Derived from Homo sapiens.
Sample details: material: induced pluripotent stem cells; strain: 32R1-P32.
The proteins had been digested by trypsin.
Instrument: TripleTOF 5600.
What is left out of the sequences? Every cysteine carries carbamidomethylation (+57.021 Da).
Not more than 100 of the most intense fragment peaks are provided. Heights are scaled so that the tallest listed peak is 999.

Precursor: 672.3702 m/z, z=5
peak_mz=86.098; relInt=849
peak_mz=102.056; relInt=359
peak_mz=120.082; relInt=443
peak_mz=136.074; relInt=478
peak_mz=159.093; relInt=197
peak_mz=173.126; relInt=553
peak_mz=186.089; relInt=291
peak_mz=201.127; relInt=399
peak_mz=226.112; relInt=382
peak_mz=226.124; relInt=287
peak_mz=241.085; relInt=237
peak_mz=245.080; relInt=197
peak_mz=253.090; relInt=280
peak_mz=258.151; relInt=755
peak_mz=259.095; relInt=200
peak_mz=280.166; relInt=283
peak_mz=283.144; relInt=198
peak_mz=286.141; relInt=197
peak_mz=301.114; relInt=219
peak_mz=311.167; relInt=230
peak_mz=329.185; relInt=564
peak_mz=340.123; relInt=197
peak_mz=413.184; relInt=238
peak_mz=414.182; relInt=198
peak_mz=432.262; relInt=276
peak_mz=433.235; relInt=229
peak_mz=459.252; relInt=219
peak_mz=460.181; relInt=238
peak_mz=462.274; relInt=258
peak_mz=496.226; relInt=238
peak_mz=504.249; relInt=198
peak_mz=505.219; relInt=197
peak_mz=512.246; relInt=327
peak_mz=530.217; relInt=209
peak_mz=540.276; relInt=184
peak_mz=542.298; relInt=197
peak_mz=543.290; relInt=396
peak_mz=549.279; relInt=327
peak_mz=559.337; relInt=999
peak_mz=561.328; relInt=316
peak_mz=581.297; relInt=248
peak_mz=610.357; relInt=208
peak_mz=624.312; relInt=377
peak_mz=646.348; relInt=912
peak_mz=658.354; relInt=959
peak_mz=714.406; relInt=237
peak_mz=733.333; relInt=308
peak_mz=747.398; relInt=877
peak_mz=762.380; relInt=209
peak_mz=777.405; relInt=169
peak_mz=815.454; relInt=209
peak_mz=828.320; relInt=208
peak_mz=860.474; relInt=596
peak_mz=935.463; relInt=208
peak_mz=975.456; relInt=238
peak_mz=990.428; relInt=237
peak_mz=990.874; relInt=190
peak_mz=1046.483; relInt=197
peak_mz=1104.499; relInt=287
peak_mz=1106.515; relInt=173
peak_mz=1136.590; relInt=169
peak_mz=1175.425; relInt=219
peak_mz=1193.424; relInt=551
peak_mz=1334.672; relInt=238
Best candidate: SLGALTGPQLLSLAQSPAGSHVLDAILTSPSVTR
Assignment confidence: low, 60%
Neutral mass: 3356.815 Da
What each peak is: 86.098 (imm L/I), 173.126 (a2), 201.127 (b2), 258.151 (y2-H2O), 280.166 (y5²⁺), 283.144 (int GPQ), 286.141 (int TSP), 311.167 (b4-H2O), 329.185 (b4), 462.274 (y4), 542.298 (y5-NH3), 549.279 (int PAGSHV), 646.348 (y6), 747.398 (y7), 860.474 (y8)